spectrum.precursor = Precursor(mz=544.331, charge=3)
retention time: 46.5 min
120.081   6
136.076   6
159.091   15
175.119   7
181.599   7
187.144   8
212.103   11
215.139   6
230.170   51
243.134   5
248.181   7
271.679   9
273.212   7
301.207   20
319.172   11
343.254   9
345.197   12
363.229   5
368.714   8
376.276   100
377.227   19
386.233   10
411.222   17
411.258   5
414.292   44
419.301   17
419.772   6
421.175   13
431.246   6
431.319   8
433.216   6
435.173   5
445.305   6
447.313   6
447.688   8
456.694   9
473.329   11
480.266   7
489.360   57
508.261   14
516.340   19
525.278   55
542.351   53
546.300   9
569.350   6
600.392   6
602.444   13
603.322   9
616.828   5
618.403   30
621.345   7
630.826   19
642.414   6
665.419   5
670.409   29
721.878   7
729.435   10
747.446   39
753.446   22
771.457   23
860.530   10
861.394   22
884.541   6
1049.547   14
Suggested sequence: [+229.1629]-ALQQTLEELK[+229.1629]
How sure: confident, 99%
Not ruled out: none close
Modified residues: a TMT 6/10/11-plex tag on the N-terminus and a TMT 6/10/11-plex tag on K10 | Molecular formula: C67[13C]8H129N15[15N]2O22 | Intensity explained: 53% | Cleavages seen: 9 of 9 | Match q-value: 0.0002 | Protein match: Nuclear mitotic apparatus protein 1 (Numa1, F1LW91) | Organism: Rattus norvegicus
Fragment matches: 187.14 -> internal TL-CO | 215.14 -> internal TL | 230.17 -> tag ion | 243.13 -> internal LE | 273.21 -> a1 | 301.21 -> b1 | 376.28 -> y1 | 414.29 -> b2 | 489.36 -> y2 | 542.35 -> b3 | 600.39 -> y3-H2O | 618.40 -> y3 | 642.41 -> a4 | 670.41 -> b4 | 729.44 -> y4-H2O | 747.45 -> y4 | 753.45 -> b5-H2O | 771.46 -> b5 | 860.53 -> y5 | 884.54 -> b6

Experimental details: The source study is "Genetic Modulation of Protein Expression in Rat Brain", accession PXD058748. Species of origin: Rattus norvegicus. Digested with trypsin. For these measurements the instrument was Orbitrap Fusion and fragmentation was done by HCD.